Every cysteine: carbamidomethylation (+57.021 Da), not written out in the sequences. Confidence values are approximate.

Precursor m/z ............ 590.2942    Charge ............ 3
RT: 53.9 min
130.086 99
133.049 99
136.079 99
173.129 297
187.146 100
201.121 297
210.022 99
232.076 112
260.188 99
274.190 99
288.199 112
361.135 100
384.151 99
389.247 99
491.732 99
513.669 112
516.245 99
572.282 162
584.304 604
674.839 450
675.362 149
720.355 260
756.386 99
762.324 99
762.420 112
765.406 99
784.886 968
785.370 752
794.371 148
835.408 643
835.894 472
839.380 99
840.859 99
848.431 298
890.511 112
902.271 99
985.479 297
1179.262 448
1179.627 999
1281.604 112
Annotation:
y3 +ELK	389.247
y8	848.431
y9 +H	985.479
y12(2+) +YTV	674.839
y13(2+) +Y	756.386
y14(2+) +G	784.886
y15(2+) +T	835.408
b2 +VT	201.121
y1-NH3	130.086
a2	173.129
prec-H2O(3+)	584.304
int SGSE	361.135
Top candidate: VTGYYTVHSGSEVELK
Confidence in the match: highly likely
Other contenders: none close
Molecular formula: C79H121N19O27
Calculated mass: 1767.8679 Da
Error: -4.0 ppm
Explained intensity: 44%
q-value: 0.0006
Neutral mass: 1767.861 Da

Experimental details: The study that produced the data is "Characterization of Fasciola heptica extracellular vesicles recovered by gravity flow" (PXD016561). Origin (species): Fasciola hepatica. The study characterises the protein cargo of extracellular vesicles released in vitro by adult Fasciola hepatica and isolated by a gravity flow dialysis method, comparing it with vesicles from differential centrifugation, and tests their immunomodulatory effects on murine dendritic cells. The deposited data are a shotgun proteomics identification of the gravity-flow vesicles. The sample: material: extracellular vesicles from excretory-secretory products; time: adult stage, 5 h culture; extract: gravity flow dialysis isolation. Peptides were produced with trypsin as the protease.